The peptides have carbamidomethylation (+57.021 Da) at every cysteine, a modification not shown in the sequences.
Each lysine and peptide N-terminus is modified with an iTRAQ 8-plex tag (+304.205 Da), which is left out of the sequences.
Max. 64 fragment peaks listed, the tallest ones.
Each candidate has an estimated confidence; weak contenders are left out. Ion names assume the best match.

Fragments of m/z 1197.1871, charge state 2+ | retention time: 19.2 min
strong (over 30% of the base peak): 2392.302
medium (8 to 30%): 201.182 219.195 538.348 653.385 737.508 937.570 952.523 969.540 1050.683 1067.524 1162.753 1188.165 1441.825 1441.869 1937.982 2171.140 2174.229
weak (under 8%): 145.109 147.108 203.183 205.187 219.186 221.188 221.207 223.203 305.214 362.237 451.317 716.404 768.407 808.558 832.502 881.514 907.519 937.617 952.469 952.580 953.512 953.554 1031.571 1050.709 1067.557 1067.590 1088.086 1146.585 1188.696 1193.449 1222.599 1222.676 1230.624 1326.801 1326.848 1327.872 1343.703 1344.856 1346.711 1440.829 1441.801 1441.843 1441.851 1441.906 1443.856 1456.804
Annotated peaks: y6 952.523 | y2 538.348 | y3 653.385 | b1 737.508 | precursor-H2O++ 1188.165 | b4 1050.683 | y1 451.317 | y8 1230.624 | whole tag 305.214 | b2 808.558 | precursor-NH3++ 1188.696 | y10 1456.804 | b6 1326.801 | b7 1441.851 | y7 1067.557 | y4 768.407 | y9 1343.703
Match: KAEILYN(deam)AIDDSK (prob. 0.99)
Modified residues: deamidation on N7 | Formula: C86[13C]21H177N24[15N]3O33 | Cleavages seen: 11 of 12 | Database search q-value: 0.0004 | Organism: Arachis hypogaea | Observed mass: 2392.360 Da

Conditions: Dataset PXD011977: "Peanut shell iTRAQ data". Taxon: Arachis hypogaea. The sample: run type: fraction series; material: shell; extract: high-pH reversed-phase peptide fraction; itraq channels: mixed treatment conditions. Digestion enzyme: trypsin. The instrument used was TripleTOF 5600.